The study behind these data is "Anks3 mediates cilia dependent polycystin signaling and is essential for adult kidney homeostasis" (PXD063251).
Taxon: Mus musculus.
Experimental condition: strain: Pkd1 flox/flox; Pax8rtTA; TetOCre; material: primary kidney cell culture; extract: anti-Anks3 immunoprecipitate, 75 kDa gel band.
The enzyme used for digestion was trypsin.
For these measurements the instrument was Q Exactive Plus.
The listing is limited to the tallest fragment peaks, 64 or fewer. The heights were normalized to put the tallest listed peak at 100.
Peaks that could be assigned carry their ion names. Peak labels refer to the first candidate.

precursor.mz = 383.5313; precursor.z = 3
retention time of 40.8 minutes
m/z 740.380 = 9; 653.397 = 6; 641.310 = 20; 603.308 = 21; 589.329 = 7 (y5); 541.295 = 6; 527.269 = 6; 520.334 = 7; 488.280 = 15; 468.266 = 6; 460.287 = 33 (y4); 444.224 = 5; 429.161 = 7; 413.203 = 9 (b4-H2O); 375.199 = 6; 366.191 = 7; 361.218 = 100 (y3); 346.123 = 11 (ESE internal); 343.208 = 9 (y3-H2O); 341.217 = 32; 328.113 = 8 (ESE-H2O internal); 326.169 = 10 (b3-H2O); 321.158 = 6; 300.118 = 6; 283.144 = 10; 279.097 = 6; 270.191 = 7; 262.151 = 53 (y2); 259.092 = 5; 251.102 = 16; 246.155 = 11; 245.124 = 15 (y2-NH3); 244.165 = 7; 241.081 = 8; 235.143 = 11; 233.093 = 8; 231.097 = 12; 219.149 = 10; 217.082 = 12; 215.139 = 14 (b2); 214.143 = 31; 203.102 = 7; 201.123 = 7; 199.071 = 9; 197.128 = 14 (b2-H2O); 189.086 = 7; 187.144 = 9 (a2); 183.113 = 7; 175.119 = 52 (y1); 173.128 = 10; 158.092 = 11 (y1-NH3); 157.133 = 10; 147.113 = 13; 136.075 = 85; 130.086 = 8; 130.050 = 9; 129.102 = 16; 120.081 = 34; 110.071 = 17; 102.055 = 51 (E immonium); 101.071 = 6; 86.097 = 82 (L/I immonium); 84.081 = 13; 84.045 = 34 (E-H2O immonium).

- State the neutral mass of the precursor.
  That works out to 1147.572 Da: (m/z − 1.00728) × 3.

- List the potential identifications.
  ITESEEVVSR [confident, 99%]

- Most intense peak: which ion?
  Peak m/z 361.218 -> y3: the last 3 residues (VSR), charge 1+.